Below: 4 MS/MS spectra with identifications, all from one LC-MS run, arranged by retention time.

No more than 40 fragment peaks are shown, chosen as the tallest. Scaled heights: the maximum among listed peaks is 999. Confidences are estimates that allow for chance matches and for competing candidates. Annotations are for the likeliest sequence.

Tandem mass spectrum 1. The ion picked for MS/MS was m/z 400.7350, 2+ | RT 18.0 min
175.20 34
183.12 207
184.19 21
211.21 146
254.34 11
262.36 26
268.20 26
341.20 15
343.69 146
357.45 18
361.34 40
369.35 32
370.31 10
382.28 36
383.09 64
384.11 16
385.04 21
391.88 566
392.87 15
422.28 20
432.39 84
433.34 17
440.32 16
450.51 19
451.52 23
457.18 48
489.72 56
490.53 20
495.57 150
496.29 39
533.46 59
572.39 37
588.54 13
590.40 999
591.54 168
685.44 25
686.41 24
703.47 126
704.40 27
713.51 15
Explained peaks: 175.20 -> y1, 183.12 -> a2, 211.21 -> b2, 262.36 -> y2, 268.20 -> b3, 361.34 -> y3, 369.35 -> b4, 370.31 -> b4 13C, 391.88 -> precursor-18^2, 422.28 -> b5-18, 432.39 -> y4, 433.34 -> y4 13C, 440.32 -> b5, 533.46 -> y5, 572.39 -> y6-18, 590.40 -> y6, 591.54 -> y6 13C, 685.44 -> y7-18, 703.47 -> y7, 704.40 -> y7 13C
Leading candidate: PLGTAVSR - firm, 99%
PTMs: none; Theoretical neutral mass: 799.4552 Da; Backbone bonds with an ion: 7 of 7; Species: Magallana gigas

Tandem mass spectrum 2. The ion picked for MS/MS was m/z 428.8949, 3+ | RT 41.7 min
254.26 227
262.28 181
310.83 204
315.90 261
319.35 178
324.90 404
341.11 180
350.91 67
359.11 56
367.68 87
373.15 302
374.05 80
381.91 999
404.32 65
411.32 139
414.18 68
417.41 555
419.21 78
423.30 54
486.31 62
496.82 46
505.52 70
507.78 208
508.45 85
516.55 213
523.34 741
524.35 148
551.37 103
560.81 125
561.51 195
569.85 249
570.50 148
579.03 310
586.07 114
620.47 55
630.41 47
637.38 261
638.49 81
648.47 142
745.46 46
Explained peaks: 254.26 -> b2, 262.28 -> b5^2, 315.90 -> y5-18^2, 319.35 -> b6^2, 324.90 -> y5^2, 367.68 -> b7^2, 381.91 -> y6^2, 404.32 -> y3, 505.52 -> b9^2, 516.55 -> y9^2, 523.34 -> b5, 524.35 -> b5 13C, 551.37 -> y4, 560.81 -> b10-18^2, 569.85 -> b10^2, 630.41 -> y5-18, 637.38 -> b6, 638.49 -> b6 13C, 648.47 -> y5, 745.46 -> y6-17
Leading candidate: PRPGDNPFKEK - firm, 99%
PTMs: none; Theoretical neutral mass: 1283.6622 Da; Backbone bonds with an ion: 7 of 10; Species: Magallana gigas

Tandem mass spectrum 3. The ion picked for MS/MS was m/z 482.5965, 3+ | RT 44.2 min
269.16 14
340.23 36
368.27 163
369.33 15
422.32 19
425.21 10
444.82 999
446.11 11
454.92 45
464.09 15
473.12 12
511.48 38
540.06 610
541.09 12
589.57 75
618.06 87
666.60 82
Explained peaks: 340.23 -> a5, 368.27 -> b5, 369.33 -> b5 13C, 444.82 -> y14^3, 454.92 -> y9^2, 511.48 -> y10^2, 540.06 -> y11^2, 589.57 -> y12^2, 618.06 -> y13^2, 666.60 -> y14^2
Leading candidate: GGPGVGLGGGLKDSFK - good, 90%
PTMs: none; Theoretical neutral mass: 1444.7674 Da; Backbone bonds with an ion: 6 of 15

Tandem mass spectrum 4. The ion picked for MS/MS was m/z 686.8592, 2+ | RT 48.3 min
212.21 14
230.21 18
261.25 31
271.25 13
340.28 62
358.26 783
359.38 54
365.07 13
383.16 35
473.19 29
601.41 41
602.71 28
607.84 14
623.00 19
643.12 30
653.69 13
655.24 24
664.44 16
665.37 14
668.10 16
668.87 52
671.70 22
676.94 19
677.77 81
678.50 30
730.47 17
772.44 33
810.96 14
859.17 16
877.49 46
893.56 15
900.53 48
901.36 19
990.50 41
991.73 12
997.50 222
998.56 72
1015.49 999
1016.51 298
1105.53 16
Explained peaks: 261.25 -> y3, 340.28 -> y4-18, 358.26 -> y4, 359.38 -> y4 13C, 383.16 -> b4, 473.19 -> y5, 601.41 -> y6, 602.71 -> y11^2, 677.77 -> precursor-18^2, 772.44 -> b7, 877.49 -> y8, 900.53 -> b8, 901.36 -> b8 13C, 990.50 -> y9, 997.50 -> b9-18, 1015.49 -> b9, 1016.51 -> b9 13C
Leading candidate: PAVDLFEKDPGGK - firm, 99%
PTMs: none; Theoretical neutral mass: 1371.7034 Da; Backbone bonds with an ion: 7 of 12; Species: Magallana gigas

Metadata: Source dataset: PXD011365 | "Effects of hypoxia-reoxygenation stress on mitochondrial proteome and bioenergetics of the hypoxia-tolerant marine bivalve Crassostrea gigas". The sample material stems from Magallana gigas. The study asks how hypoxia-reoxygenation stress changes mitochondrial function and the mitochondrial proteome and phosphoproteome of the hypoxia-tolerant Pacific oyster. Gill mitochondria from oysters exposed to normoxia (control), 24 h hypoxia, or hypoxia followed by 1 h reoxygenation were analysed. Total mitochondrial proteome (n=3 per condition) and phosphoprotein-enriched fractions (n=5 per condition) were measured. Sample conditions: material: gill mitochondria. The digestion used trypsin. Fragmented using CID. Fragment tolerance: 0.5 m/z.